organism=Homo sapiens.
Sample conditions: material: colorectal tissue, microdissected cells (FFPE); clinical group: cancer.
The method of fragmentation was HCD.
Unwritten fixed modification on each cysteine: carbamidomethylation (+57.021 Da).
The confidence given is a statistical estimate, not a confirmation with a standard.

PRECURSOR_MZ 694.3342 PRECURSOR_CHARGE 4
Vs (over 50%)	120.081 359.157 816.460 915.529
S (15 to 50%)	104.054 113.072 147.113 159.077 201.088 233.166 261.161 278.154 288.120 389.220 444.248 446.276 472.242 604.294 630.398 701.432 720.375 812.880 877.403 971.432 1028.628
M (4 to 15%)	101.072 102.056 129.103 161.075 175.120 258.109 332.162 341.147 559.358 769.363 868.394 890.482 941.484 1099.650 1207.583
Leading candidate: LFQPSFLGMESCGIHETTFNSIMK
How sure: 99%
Close rivals: none
PTMs: only the fixed ones
Calculated mass: 2773.2914 Da
Intensity explained: 48%
Order not shown by the fragments: L1-F2, P4-F6, C12-I14, H15-E16, T17-I22
Fragment annotation: 147.113 y1 | 278.154 y2 | 941.484 y8 | 1207.583 y10 | 604.294 y10++ | 769.363 y13++ | 812.880 y14++ | 877.403 y15++ | 971.432 y17++ | 261.161 b2 | 389.220 b3 | 720.375 b6 | 890.482 b8 | 129.103 y1-H2O | 868.394 y15-H2O++ | 233.166 a2 | 332.162 PSF internal | 101.072 Imm-Q | 102.056 Imm-E | 104.054 Imm-M | 120.081 Imm-F